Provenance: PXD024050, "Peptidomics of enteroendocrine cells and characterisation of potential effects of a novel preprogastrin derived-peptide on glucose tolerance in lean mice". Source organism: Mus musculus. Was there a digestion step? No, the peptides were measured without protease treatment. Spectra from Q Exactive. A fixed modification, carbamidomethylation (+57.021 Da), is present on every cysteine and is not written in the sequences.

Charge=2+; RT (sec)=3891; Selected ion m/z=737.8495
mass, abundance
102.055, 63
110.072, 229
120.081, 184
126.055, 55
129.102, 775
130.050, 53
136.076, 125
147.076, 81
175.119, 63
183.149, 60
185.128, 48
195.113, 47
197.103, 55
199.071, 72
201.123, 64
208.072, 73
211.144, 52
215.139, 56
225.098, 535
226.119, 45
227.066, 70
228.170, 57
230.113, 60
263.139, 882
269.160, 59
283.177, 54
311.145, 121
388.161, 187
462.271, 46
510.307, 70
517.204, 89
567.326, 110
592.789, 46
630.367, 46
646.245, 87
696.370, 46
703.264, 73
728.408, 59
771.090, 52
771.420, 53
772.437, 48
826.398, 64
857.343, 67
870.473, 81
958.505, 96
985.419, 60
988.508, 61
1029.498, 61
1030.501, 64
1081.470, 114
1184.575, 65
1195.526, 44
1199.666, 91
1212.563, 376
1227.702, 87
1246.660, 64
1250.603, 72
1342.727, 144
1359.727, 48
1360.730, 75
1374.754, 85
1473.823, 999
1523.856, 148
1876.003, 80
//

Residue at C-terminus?
Phenylalanine (F).

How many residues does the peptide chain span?
Residue count: 13.

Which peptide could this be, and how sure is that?
1) SHYEEGPGKNLPF | 0.99

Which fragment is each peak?
Imm-E (102.055), Imm-H (110.072), Imm-F (120.081), Imm-Y (136.076), int. LP-CO (183.149), a2+ (197.103), int. LP (211.144), b2+ (225.098), y2+ (263.139), int. PGK (283.177), b3+ (388.161), int. PGKNL (510.307), b4+ (517.204), b5+ (646.245), b6+ (703.264), y7+ (772.437), b8+ (857.343), y9+ (958.505), b10-H2O+ (1081.470), a11+ (1184.575), b11-NH3+ (1195.526), b11+ (1212.563), y11+ (1250.603)